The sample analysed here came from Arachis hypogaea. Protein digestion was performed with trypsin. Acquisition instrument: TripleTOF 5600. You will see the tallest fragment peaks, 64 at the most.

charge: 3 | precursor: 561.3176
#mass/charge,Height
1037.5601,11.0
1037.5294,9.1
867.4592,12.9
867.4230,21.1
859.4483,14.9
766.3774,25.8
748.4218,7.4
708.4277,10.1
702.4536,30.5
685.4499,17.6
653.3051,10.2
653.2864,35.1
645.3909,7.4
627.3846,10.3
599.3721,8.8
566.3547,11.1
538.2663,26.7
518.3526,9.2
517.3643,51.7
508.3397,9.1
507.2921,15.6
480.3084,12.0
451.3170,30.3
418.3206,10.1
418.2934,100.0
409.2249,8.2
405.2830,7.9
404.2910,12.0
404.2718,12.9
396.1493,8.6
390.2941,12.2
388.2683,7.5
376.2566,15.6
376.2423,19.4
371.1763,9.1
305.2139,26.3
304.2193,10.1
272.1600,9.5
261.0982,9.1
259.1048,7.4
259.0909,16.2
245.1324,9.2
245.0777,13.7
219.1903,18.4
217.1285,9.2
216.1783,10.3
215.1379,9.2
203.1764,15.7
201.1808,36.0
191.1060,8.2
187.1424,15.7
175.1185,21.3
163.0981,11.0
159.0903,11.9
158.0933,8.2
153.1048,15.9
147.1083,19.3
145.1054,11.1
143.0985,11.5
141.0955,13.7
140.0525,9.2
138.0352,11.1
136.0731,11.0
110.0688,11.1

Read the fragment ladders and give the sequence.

Given a precursor m/z of 561.3176 and a charge of 3+, the neutral mass equals 1680.931 Da.

y ladder (C-terminus first), start = water + proton (19.018):
y1 175.1185: +156.1007 = R
y3 409.2249: +234.1064 = a gap, perhaps A + Y, or F + S, or H + P
y4 538.2663: +129.0414 = E
y5 653.2864: +115.0201 = D
y6 766.3774: +113.0910 = L/I
y7 867.4230: +101.0456 = T
y9 1037.5294: +170.1064 = a gap, perhaps A + V, or G + L/I
Step from the final y ion to the whole peptide (MH+): 644.41 = unidentified residues

b series, N-terminal end first, starting from the mass of a proton (1.007):
b1 418.2934: +417.2861 = L/I with the terminal +304.21
b2 517.3643: +99.0709 = V
b4 702.4536: +185.0893 = a gap, perhaps A + N, or G + Q

Across the two ladders, b 517.3643 to the complement of y 1037.5294: 128.05 = Q
Across the two ladders, b 702.4536 to the complement of y 1037.5294: 57.04 = G
Across the two ladders, b 702.4536 to the complement of y 867.4230: 113.07 = L/I

Putting the steps together: (+304.21)-LVQGLTLDE(234.1064 Da)R. This is not a full sequence. Read L as L or I.

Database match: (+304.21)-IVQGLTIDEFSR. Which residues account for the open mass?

234.1064: FS, 234.100 by calculation
The peptide's calculated mass is 1680.935 Da.

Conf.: 99%
Fragment matches:
  158.0933 y1-NH3
  175.1185 y1
  272.1600 internal GLT
  305.2139 cleaved tag
  390.2941 a1
  409.2249 y3
  418.2934 b1
  517.3643 b2
  538.2663 y4
  653.2864 y5
  702.4536 b4
  766.3774 y6
  867.4230 y7
  1037.5294 y9